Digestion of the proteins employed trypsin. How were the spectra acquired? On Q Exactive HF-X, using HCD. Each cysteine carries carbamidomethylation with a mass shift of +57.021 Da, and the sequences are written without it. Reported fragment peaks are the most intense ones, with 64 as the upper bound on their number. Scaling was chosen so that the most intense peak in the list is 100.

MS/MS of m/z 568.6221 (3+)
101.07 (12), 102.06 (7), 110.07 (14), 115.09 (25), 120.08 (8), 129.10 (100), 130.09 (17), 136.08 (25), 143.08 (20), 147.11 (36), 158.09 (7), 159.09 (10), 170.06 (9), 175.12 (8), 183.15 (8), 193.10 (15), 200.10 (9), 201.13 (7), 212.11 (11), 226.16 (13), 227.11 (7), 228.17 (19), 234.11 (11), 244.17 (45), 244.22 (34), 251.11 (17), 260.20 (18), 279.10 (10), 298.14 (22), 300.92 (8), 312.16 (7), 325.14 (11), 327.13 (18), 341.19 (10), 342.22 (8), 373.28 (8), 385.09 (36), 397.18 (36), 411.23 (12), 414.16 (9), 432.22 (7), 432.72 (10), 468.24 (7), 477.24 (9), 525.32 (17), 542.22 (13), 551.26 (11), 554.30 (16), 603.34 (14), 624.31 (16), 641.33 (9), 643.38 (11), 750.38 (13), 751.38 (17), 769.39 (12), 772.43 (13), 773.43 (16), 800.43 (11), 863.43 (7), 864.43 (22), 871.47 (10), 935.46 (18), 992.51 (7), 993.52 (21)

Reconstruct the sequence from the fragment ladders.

For precursor m/z 568.6221 and charge 3+: neutral mass 1702.844 Da.

y ions, from the C-terminus, starting at water plus a proton (19.018):
y1 147.11: +128.09 = K
y2 260.20: +113.09 = L/I
y3 373.28: +113.08 = L/I
y5 603.34: +230.06 = possibly D + D
y6 750.38: +147.04 = M(+15.99)
y7 864.43: +114.05 = N
y8 935.46: +71.03 = A
Beyond the last y ion, up to the whole peptide (MH+): 768.39 = a gap, left open

b series read N-terminus first; origin at a proton (1.007):
b2 228.17: +227.16 = possibly K + V (order not shown)
b(n) 554.30: +326.13 = possibly Y + Y
b(n) 641.33: +87.03 = S
b(n) 769.39: +128.06 = Q

These singly charged ions give only part of the sequence: [gap 227.16][gap 326.13]SQANM(ox)[gap 230.06]LLK. Mass does not tell L from I, so L stands for either.

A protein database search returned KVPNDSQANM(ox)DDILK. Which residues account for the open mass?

- KV: calculated 227.163, observed 227.16
- PND: calculated 326.123, observed 326.13
- DD: calculated 230.054, observed 230.06
Its calculated mass is 1702.820 Da, and the precursor gives 1702.844.

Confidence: 99%
Marked peaks: y1-H2O 129.10, y1 147.11, y7 864.43, b2 228.17, y2 260.20, int PND 327.13, y8 935.46, b7-H2O 751.38, y1-NH3 130.09, b5 554.30, b6-NH3 624.31, y5 603.34, int PNDSQ 542.22, y6 750.38, imm(Q) 101.07, b7 769.39, y7-CH4SO 800.43, b10^2+ 551.26, y8-CH4SO 871.47, y7^2+ 432.72, b6 641.33, y3 373.28, b6-H2O^2+ 312.16, y8^2+ 468.24
Probably mixed in: AAGYEINATPK [z=2] - b2 143.08, b3 200.10, y2 244.17, y6 643.38, y7 772.43, y9 992.51